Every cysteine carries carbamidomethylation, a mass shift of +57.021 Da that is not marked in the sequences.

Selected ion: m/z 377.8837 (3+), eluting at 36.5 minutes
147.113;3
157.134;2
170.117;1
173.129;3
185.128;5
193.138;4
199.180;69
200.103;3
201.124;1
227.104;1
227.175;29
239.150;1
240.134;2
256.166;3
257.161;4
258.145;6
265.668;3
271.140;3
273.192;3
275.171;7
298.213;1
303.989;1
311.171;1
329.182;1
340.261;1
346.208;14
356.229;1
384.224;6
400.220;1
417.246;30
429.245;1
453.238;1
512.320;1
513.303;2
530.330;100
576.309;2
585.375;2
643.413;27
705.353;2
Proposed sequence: EAKAKSLEQK - medium, 75%
Measured neutral mass: 1130.629 Da
Annotated peaks: y1 at 147.113; y2-H2O at 257.161; y2-NH3 at 258.145; y2 at 275.171; b3-H2O at 311.171; b3 at 329.182; b4 at 400.220

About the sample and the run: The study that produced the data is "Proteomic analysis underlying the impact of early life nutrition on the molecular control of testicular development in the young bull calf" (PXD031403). organism=Bos taurus. Sample details: material: testes parenchyma. Digestion was done with trypsin. MS/MS on Q Exactive, fragmentation by HCD.